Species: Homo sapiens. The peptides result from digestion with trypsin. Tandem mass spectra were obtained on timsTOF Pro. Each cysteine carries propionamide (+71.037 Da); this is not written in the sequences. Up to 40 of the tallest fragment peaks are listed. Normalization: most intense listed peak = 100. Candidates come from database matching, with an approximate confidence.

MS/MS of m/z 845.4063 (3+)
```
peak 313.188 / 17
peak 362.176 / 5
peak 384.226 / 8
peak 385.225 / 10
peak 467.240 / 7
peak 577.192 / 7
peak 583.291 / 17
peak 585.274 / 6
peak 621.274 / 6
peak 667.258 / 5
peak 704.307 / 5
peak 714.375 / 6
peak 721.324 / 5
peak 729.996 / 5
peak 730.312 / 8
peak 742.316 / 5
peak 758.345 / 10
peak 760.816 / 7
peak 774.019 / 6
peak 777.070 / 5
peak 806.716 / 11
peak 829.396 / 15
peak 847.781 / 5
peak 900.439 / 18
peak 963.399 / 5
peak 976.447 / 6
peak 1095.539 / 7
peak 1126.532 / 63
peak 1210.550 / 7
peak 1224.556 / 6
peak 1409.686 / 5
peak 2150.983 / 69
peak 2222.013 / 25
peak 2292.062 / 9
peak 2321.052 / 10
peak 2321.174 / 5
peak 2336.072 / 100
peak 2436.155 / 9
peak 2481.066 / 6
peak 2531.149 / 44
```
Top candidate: VVNAPIFHVNSDDPEAVM(ox)YVCK
Posterior probability: 0.90
Mods: oxidation on M18
Formula: C112H172N28O35S2
Protein's organism: Homo sapiens
Order taken from the database: P5-D12, P14-E15, Y19-K22
Fragment matches:
2336.072  y20
2150.983  y18
1126.532  y9
2222.013  y19
900.439  y7
313.188  b3
583.291  y4
829.396  y6
384.226  b4
730.312  y5
621.274  y10++
976.447  b18++